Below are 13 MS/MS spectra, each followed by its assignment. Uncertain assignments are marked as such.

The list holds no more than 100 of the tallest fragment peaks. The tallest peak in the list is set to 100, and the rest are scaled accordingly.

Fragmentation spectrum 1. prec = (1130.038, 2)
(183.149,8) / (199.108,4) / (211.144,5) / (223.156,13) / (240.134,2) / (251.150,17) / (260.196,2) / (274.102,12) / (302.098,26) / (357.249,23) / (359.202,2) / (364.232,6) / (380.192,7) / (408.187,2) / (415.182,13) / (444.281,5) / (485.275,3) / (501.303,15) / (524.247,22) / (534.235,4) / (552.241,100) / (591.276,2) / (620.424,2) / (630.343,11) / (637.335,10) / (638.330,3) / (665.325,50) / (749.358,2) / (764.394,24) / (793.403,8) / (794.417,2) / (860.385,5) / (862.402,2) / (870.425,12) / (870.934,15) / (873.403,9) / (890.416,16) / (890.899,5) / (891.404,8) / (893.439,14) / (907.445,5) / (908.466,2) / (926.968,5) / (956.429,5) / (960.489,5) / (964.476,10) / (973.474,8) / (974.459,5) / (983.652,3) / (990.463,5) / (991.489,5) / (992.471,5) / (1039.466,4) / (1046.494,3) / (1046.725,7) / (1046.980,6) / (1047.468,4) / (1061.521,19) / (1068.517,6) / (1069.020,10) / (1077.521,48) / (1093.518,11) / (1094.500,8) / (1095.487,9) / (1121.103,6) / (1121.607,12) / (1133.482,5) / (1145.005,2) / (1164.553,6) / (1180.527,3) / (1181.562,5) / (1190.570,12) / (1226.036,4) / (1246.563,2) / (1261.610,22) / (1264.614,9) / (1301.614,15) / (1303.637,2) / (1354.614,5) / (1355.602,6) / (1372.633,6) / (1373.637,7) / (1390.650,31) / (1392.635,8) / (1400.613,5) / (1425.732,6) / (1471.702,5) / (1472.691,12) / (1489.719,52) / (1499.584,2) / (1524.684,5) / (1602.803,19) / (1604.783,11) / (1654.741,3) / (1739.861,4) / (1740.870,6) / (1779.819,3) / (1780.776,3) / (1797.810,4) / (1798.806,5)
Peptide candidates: none found

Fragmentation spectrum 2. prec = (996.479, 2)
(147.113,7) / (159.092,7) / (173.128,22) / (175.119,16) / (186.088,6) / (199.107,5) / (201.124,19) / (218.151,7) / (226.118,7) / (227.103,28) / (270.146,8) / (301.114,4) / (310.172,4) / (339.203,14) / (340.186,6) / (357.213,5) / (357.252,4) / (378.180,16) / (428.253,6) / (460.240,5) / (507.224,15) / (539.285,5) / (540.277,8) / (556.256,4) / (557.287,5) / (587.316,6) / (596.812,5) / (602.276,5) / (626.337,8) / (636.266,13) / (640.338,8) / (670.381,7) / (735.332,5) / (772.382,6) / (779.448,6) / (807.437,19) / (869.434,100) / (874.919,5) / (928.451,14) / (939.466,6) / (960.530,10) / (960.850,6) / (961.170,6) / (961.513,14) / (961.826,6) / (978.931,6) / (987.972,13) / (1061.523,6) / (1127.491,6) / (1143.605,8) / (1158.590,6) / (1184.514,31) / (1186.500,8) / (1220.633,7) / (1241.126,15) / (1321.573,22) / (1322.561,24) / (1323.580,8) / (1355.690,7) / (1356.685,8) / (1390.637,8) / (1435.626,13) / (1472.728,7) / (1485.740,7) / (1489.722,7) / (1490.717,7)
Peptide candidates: {"DKLAELHGNMFVEEC[+57.0215]AK via the M+1 peak": 0.90}
Modified residues: carbamidomethylation on C15 | Molecular formula: C85H135N23O28S2 | Monoisotopic mass: 1989.9288 Da | Bonds covered: 12 of 16 | Residues whose order the peaks leave open: D1-L3, N9-F11
Ion assignments: 1184.514 [y10] | 227.103 [b2-NH3] | 1321.573 [y11] | 201.124 [y2-NH3] | 807.437 [b7] | 378.180 [y3] | 507.224 [y4] | 339.203 [b3-H2O] | 636.266 [y5] | 540.277 [b5-NH3] | 1356.685 [b12 M+1] | 147.113 [y1] | 1355.690 [b12] | 226.118 [b2-H2O] | 218.151 [y2] | 670.381 [b6] | 779.448 [a7] | 1127.491 [y9] | 340.186 [b3-NH3] | 428.253 [b4] | 735.332 [y6] | 357.213 [b3] | 539.285 [b5-H2O] | 557.287 [b5]

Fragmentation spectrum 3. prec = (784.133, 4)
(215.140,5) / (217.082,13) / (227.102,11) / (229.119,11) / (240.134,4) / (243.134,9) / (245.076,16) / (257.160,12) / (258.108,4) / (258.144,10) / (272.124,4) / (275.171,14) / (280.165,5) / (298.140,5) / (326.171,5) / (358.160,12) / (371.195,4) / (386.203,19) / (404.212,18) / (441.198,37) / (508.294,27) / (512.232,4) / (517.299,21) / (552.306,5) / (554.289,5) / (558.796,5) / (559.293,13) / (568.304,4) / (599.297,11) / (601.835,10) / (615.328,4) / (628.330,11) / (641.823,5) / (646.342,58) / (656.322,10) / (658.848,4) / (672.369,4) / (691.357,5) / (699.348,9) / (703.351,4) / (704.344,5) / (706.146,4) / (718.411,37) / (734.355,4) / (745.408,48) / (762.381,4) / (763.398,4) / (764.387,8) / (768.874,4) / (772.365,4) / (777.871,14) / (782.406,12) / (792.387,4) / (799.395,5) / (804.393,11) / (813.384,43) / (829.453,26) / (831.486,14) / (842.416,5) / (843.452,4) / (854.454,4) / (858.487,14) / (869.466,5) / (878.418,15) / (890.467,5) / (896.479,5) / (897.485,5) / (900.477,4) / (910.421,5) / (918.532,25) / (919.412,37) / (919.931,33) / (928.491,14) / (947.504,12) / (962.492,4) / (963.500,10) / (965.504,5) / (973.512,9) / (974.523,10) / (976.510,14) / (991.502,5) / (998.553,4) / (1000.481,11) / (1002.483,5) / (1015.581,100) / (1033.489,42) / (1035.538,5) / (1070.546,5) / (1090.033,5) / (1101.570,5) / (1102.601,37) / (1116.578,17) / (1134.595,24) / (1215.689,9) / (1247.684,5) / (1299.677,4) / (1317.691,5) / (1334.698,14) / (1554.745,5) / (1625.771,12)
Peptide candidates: no confident match

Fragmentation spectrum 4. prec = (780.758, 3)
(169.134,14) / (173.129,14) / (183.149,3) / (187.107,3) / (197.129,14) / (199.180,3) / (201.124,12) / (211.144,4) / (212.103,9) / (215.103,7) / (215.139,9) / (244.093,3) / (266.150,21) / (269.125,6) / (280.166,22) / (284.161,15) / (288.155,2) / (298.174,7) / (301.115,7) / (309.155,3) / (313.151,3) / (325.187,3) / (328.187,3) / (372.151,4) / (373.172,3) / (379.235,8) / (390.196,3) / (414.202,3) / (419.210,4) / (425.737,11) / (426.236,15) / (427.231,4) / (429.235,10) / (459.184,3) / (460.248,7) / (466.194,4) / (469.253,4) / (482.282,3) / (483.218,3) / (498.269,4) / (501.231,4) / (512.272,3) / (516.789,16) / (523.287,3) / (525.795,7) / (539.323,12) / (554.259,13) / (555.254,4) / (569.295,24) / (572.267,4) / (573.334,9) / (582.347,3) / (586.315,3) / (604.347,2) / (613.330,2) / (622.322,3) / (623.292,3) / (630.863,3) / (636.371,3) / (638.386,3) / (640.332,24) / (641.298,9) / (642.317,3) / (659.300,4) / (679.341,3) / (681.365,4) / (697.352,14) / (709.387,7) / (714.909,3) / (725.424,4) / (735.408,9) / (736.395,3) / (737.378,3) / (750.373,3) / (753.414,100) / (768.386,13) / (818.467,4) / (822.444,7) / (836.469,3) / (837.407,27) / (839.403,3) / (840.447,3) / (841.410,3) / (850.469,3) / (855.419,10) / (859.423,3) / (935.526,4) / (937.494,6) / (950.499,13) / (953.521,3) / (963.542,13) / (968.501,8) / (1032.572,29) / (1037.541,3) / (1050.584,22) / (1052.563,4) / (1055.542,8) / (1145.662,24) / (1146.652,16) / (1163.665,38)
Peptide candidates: no peptide assigned

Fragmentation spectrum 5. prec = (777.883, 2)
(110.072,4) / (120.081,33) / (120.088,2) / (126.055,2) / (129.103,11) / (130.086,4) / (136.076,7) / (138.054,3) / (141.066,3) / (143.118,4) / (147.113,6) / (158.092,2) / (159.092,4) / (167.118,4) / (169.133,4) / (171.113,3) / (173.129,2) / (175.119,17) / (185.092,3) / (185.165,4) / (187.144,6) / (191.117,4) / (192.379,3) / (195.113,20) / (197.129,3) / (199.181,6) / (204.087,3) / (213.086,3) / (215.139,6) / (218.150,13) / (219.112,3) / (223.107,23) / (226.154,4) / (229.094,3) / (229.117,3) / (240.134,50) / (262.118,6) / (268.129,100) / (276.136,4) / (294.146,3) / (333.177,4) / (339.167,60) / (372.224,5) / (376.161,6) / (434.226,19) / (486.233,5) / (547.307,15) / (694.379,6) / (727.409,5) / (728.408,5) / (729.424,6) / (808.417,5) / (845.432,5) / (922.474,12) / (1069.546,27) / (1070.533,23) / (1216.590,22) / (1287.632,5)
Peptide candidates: no confident match

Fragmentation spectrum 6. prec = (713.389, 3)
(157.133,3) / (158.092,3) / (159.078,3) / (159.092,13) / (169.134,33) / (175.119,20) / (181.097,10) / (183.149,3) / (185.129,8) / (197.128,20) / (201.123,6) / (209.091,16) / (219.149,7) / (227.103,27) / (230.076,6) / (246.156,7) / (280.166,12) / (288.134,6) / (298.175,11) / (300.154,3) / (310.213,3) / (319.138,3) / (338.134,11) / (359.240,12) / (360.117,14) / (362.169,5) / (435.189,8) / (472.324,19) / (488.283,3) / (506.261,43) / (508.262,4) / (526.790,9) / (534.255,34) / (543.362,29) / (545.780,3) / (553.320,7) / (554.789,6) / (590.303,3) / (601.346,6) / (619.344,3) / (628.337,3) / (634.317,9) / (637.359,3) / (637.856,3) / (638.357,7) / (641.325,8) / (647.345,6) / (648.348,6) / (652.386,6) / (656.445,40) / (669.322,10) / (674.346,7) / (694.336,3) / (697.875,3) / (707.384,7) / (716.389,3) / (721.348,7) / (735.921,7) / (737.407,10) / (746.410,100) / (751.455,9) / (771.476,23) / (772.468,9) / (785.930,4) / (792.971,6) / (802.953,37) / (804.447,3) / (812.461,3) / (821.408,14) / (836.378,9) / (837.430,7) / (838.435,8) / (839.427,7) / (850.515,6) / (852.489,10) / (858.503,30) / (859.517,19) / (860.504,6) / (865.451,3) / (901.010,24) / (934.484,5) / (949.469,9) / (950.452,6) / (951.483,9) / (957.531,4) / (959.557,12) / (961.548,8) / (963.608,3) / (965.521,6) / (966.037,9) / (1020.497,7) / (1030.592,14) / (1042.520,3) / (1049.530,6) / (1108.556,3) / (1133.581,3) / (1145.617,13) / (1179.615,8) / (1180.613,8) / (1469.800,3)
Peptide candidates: no confident match

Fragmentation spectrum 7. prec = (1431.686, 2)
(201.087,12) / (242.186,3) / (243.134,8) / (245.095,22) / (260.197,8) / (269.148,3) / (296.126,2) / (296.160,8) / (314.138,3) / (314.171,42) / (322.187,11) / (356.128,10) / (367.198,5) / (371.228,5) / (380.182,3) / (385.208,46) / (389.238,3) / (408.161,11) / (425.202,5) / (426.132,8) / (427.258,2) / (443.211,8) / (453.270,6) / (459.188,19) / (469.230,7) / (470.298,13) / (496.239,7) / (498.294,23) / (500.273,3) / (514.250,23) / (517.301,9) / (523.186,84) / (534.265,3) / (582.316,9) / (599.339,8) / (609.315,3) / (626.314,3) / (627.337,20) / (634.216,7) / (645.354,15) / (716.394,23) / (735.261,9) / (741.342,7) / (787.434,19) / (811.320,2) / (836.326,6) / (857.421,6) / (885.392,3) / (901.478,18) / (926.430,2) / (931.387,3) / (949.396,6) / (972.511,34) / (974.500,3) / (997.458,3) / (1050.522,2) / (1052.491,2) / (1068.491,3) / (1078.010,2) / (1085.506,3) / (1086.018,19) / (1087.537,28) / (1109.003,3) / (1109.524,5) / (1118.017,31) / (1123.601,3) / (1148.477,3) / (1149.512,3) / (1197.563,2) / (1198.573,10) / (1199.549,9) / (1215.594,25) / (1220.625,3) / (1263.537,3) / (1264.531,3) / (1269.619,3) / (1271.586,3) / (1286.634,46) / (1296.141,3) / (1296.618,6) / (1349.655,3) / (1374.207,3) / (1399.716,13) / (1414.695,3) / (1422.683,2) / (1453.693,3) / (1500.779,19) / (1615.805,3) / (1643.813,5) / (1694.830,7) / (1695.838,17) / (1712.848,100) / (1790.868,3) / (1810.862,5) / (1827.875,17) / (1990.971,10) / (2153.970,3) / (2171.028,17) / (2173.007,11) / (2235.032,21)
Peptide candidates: none found

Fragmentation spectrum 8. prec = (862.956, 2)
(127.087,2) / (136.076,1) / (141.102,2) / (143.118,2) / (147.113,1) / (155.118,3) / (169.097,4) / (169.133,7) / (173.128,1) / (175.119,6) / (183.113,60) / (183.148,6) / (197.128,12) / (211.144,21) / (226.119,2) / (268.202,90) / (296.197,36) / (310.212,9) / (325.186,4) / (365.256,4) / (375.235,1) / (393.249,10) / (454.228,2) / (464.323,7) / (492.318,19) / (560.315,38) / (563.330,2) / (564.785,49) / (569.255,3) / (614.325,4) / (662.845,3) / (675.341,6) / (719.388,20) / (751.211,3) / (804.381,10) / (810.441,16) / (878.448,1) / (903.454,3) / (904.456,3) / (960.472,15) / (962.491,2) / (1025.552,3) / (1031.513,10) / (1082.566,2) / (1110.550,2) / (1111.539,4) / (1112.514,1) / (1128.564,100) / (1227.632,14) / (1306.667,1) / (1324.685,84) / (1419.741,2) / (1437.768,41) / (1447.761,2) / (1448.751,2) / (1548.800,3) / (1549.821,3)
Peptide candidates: no reliable match

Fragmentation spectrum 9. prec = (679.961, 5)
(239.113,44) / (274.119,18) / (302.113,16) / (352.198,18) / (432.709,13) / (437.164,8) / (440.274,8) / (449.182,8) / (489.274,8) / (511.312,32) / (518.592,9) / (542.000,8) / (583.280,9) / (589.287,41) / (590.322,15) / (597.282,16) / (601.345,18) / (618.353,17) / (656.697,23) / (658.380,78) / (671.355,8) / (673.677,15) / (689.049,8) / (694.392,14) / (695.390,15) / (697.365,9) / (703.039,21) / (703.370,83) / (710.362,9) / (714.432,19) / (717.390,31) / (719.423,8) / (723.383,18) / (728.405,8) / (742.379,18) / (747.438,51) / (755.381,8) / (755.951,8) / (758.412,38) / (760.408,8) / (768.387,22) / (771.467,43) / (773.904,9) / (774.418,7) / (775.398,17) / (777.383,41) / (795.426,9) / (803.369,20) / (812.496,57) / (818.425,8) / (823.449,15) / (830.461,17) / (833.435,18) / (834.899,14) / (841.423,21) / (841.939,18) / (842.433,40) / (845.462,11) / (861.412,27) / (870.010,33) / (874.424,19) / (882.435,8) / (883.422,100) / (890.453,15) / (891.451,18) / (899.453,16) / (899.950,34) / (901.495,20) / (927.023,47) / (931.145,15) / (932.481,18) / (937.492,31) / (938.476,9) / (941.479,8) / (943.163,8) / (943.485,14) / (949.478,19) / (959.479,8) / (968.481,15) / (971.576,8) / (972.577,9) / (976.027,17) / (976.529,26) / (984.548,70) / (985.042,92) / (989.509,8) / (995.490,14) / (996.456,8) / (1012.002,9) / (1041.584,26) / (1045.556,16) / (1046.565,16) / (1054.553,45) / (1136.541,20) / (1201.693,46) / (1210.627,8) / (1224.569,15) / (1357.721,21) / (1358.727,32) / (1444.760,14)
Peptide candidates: none found

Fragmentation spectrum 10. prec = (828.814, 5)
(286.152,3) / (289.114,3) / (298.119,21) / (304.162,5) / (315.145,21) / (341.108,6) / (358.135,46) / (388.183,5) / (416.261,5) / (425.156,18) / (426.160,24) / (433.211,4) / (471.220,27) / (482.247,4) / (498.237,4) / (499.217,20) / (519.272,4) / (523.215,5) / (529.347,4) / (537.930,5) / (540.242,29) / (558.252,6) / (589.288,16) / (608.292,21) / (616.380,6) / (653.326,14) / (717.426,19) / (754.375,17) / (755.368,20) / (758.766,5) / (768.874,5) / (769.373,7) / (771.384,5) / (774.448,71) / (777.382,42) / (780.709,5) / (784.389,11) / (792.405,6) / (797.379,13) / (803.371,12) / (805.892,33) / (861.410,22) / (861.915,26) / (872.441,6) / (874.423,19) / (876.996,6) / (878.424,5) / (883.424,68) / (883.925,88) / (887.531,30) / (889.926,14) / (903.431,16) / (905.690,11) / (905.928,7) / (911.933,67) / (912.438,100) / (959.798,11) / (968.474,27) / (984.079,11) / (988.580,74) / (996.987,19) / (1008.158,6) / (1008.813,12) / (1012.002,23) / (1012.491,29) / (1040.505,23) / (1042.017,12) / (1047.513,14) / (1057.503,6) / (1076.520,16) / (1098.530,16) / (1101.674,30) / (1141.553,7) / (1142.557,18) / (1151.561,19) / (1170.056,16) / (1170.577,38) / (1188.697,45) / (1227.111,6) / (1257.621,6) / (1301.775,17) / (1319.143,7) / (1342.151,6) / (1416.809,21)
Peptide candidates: unknown

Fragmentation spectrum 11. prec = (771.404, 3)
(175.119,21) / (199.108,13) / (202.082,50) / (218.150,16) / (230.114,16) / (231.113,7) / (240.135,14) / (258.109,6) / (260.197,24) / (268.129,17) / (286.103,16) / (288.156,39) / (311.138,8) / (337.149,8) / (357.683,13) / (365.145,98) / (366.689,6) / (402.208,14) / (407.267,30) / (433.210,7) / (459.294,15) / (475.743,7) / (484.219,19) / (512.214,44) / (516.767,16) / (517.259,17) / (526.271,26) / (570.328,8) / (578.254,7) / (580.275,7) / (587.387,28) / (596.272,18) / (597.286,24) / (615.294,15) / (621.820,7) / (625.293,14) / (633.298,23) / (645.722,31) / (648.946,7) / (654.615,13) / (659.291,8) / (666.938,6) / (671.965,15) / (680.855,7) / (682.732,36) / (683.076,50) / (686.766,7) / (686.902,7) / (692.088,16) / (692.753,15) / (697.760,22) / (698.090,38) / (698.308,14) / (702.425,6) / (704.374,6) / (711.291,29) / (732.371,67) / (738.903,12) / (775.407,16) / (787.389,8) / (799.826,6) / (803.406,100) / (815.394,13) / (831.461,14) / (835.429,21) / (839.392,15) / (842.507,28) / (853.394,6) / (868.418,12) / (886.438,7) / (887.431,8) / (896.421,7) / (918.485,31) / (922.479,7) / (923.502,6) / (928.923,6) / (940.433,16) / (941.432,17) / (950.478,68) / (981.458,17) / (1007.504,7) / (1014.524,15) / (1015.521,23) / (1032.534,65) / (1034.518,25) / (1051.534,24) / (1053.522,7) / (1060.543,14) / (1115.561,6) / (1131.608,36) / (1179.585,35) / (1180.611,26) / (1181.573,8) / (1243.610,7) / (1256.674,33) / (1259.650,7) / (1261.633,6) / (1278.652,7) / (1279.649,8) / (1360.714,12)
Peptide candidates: none found

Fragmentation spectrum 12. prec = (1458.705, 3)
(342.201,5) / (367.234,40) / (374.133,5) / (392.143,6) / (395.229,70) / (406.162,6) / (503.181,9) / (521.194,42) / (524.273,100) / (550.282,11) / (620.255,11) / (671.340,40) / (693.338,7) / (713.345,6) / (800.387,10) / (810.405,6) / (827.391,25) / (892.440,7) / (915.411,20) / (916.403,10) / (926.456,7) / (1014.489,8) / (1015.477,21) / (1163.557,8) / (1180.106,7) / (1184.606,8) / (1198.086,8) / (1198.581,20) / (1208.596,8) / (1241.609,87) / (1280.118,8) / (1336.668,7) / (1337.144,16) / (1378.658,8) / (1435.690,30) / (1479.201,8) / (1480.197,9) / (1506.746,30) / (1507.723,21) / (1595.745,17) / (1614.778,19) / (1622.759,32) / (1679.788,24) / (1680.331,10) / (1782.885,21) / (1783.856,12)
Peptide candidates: unknown

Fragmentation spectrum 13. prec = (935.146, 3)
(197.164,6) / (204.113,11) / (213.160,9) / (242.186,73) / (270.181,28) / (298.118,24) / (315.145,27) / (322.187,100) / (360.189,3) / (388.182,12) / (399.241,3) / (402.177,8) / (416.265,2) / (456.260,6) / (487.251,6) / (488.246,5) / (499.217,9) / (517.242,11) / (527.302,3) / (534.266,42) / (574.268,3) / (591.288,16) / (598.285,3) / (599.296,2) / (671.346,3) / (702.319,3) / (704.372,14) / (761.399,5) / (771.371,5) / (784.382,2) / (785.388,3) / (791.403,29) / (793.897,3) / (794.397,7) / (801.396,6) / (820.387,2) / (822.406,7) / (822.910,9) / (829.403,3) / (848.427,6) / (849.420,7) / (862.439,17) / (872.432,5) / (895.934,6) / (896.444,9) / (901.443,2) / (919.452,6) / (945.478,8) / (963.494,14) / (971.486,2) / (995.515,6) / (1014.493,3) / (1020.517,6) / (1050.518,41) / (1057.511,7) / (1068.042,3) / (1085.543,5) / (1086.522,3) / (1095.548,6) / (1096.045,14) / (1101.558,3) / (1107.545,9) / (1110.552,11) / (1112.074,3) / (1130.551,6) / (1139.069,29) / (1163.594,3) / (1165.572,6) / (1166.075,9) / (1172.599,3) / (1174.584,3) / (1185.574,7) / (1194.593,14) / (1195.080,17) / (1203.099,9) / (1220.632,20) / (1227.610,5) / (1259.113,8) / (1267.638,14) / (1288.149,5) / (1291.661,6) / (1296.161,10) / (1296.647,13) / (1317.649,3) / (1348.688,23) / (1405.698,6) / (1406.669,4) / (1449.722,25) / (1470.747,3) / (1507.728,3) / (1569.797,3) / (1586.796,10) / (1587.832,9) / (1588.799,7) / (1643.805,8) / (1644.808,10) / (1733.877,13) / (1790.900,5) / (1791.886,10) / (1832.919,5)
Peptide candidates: unidentified

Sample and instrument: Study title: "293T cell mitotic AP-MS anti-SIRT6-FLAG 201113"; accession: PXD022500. Origin (species): Homo sapiens. Experimental condition: strain: HEK293T; material: cells; treatment: paclitaxel (mitotic arrest); time: mitosis; medium: DMEM with 10% fetal bovine serum; extract: anti-FLAG immunoprecipitation, in-gel digest. The proteins were cleaved with trypsin. Spectra were recorded on Q Exactive HF using HCD fragmentation.